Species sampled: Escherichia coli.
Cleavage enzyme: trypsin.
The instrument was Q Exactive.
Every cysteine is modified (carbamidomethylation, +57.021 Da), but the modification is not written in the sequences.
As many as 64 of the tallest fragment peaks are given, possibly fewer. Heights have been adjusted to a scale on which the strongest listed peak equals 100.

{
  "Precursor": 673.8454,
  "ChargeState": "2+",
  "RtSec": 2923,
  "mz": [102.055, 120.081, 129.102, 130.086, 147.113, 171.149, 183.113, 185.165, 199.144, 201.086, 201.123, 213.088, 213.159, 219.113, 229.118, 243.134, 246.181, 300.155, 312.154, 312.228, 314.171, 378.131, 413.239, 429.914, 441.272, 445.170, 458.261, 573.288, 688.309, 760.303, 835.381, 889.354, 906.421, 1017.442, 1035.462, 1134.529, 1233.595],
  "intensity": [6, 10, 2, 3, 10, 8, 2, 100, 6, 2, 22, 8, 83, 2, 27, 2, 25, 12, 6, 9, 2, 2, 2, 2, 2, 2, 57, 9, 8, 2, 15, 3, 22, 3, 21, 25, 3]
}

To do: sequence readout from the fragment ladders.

The precursor appears at m/z 673.8454 with charge 2+; its neutral mass is 1345.676 Da.

y series, read from the C-terminus, beginning at water plus a proton (19.018):
y1 147.113: +128.095 = K
y2 246.181: +99.068 = V
y4 458.261: +212.080 = a gap, perhaps D + P
y5 573.288: +115.027 = D
y6 688.309: +115.021 = D
y7 835.381: +147.072 = F
y8 906.421: +71.040 = A
y9 1035.462: +129.041 = E
y10 1134.529: +99.067 = V
y11 1233.595: +99.066 = V
From the final y ion to the full peptide (MH+): 113.09 = L/I

In the b series, reading runs from the N-terminus and begins at a proton (1.007):
b2 213.159: +212.152 = a gap, perhaps L/I + V
b3 312.228: +99.069 = V
b4 441.272: +129.044 = E

Combined: LVVEAFDD[212.080 Da]VK. These steps give only the mass of each gap. L stands for leucine or isoleucine, which have the same mass.

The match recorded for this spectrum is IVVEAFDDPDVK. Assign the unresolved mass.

- PD: calculated 212.080, observed 212.080
Calculated mass 1345.677 Da; observed 1345.676 Da.

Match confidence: almost certain, 99%
Fragment matches: y1 (147.113) | y2 (246.181) | y4 (458.261) | y5 (573.288) | y6 (688.309) | y7 (835.381) | y8 (906.421) | y9 (1035.462) | y10 (1134.529) | y11 (1233.595) | b2 (213.159) | b3 (312.228) | b4 (441.272) | y1-H2O (129.102) | y1-NH3 (130.086) | y9-H2O (1017.442) | a2 (185.165) | int. VV-CO (171.149) | int. VV (199.144) | int. EA (201.086) | int. VE-CO (201.123) | int. DP (213.088) | int. AF (219.113) | int. VE (229.118) | int. VEA (300.155) | int. PDV (312.154) | int. FDD (378.131) | immonium E (102.055) | immonium F (120.081)